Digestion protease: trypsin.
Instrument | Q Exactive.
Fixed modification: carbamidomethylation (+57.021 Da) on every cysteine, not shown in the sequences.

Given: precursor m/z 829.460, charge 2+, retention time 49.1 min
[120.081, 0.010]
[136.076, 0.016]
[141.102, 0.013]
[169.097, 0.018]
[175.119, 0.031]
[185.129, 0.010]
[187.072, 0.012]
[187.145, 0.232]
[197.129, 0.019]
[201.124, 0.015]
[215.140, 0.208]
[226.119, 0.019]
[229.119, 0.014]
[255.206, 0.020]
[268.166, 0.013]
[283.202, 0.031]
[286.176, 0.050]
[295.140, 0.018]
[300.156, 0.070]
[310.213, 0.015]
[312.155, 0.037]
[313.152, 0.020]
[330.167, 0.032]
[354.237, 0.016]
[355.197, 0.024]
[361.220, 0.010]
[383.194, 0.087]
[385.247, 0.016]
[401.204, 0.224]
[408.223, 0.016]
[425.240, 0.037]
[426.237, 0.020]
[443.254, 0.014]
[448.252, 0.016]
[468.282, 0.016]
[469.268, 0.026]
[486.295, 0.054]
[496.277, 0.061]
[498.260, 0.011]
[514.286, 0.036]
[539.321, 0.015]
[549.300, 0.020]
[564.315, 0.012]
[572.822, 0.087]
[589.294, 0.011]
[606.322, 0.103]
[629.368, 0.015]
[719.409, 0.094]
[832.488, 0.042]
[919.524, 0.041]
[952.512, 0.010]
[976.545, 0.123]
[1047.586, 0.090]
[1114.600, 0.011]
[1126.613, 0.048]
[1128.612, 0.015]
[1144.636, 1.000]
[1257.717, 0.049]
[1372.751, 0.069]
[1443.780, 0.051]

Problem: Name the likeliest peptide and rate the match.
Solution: TLADLPAGSIIGTSSVR
Confidence: secure

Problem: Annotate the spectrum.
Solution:
mz,ion
1144.636,y12+
187.145,a2+
401.204,b4+
215.140,b2+
976.545,y10+
606.322,y6+
719.409,y7+
1047.586,y11+
383.194,b4-H2O+
572.822,y12++
300.156,internal-LAD
1372.751,y14+
496.277,b5-H2O+
486.295,a5+
1443.780,y15+
286.176,b3+
1257.717,y13+
832.488,y8+
919.524,y9+
514.286,b5+
175.119,y1+
549.300,y5+
313.152,internal-PAGS
426.237,internal-PAGSI
226.119,internal-PAG
197.129,b2-H2O+
169.097,internal-PA
385.247,internal-IIGT
448.252,y4+
201.124,internal-SI
629.368,y13++
539.321,internal-PAGSII
229.119,internal-DL
141.102,internal-PA-CO
268.166,b3-H2O+
187.072,internal-AD
589.294,y6-NH3+
361.220,y3+
185.129,internal-LA

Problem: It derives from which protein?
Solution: Porphobilinogen deaminase (FUG_LOCUS237164, A0A2H3H303, Gibberella zeae), residues 127 to 143.

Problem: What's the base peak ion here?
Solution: It is y12+ at m/z 1144.636: the last 12 residues (PAGSIIGTSSVR), charge 1+.